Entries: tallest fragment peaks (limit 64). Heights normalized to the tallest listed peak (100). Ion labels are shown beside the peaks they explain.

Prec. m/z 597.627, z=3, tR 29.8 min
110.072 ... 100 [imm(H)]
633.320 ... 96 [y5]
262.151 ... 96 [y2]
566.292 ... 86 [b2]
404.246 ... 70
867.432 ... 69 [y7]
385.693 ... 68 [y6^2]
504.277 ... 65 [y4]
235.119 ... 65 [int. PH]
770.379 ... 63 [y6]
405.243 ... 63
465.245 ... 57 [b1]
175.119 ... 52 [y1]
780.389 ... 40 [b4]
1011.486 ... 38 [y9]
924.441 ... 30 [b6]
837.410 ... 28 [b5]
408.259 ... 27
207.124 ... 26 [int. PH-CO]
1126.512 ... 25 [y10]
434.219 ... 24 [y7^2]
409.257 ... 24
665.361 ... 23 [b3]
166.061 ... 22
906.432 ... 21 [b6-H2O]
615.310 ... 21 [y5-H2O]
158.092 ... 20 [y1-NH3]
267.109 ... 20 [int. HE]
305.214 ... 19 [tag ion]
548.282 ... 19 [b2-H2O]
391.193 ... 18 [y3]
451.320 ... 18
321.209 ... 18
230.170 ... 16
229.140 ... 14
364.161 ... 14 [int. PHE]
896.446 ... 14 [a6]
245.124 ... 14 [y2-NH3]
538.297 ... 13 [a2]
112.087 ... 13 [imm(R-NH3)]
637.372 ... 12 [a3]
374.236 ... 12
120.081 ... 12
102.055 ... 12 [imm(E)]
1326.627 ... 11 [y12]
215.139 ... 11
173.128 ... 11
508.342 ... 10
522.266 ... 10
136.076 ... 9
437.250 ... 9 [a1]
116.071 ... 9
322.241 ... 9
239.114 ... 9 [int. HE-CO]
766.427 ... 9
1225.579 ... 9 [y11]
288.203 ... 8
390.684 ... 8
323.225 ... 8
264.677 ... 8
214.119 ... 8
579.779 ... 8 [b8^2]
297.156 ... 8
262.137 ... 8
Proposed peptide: (+304.21)-C(+57.02)TVDGSPHELESR
Confidence in the match: 99%
Runners-up: -
PTMs: a TMTpro tag on the N-terminus and carbamidomethylation on C1; Chemical formula: C67[13C]7H120N20[15N]2O27S; Theoretical neutral mass: 1789.8590 Da; Organism: Homo sapiens

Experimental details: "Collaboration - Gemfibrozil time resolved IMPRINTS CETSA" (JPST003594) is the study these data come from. Taxonomy: Homo sapiens. Recorded for this sample: strain: PC3; fraction: 18. Digestion of the proteins employed trypsin. Setup: Q Exactive, HCD.